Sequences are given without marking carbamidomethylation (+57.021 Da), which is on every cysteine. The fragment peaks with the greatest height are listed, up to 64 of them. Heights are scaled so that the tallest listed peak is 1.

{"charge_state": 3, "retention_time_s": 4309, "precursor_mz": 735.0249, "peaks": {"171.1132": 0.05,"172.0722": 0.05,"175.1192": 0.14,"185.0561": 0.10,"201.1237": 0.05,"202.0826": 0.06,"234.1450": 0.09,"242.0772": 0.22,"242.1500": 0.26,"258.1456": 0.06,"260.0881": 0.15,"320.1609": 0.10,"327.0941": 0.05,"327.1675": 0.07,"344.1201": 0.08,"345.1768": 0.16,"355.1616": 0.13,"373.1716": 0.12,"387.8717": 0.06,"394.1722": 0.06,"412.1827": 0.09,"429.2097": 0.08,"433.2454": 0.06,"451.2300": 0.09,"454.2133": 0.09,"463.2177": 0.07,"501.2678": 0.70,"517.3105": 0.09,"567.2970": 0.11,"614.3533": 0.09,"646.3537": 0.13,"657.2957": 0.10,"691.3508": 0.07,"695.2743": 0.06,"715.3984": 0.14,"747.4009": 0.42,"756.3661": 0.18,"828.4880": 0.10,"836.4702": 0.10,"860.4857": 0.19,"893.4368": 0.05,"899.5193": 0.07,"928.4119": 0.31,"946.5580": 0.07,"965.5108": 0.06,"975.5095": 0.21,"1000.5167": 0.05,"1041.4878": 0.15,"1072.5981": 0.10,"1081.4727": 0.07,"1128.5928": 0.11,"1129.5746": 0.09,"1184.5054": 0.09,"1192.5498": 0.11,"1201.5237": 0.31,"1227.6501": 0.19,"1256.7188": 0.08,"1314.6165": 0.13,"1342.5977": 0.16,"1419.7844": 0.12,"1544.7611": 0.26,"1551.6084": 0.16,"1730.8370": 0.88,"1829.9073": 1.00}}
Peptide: NGDGIIGYVLCIGDVGHNDSK
Probability correct: 99%
Mods: only the fixed ones | Chemical formula: C93H147N27O33S | Theoretical neutral mass: 2202.0375 Da | Intensity explained: 16% | Bonds covered: 10 of 20 | Measured neutral mass: 2202.053 Da
Fragment annotation: b2 = 172.0722, y2 = 234.1450, b4-NH3 = 327.0941, b4 = 344.1201, y4 = 463.2177, y6 = 657.2957, y7 = 756.3661, y9 = 928.4119, y10 = 1041.4878, y11-NH3 = 1184.5054, y11 = 1201.5237, y12 = 1314.6165

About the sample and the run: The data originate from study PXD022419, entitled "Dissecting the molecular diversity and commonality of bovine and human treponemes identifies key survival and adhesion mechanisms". Enzyme: trypsin. Spectra from Q Exactive.